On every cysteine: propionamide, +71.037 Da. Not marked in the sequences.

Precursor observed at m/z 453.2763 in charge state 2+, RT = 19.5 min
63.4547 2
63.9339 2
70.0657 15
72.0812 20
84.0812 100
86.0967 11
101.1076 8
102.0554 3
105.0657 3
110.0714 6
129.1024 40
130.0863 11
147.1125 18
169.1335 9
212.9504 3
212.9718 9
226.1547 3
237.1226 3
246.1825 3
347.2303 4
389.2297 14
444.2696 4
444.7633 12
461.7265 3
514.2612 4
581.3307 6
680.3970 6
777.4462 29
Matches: {"KPVSFTVK": 0.99}
PTMs: none
Calculated monoisotopic mass: 904.5382 Da
Error: -0.2 ppm
Share of listed intensity explained: 83%
Cleavages seen: 6 of 7
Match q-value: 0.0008
Measured neutral mass: 904.538 Da
Residues whose order the peaks leave open: S4-F5
Peak identities: 70.0657 -> imm(P) | 72.0812 -> imm(V) | 84.0812 -> imm(K-17) | 101.1076 -> a1 | 129.1024 -> y1-18 | 130.0863 -> y1-17 | 147.1125 -> y1 | 226.1547 -> b2 | 246.1825 -> y2 | 347.2303 -> y3 | 389.2297 -> y7^2 | 444.2696 -> prec-18^2 | 444.7633 -> prec-17^2 | 581.3307 -> y5 | 680.3970 -> y6 | 777.4462 -> y7

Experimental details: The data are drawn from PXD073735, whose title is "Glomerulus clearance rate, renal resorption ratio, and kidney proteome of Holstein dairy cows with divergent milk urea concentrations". Material from Bos taurus was analysed. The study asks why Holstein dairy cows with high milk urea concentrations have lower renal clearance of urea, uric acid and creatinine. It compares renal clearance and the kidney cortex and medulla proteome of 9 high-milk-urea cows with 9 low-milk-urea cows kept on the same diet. Sample conditions: strain: German Holstein; material: kidney cortex and medulla; medium: total mixed ration, 15% crude protein. Proteins were proteolysed with trypsin. Note that the instrument was Q Exactive HF.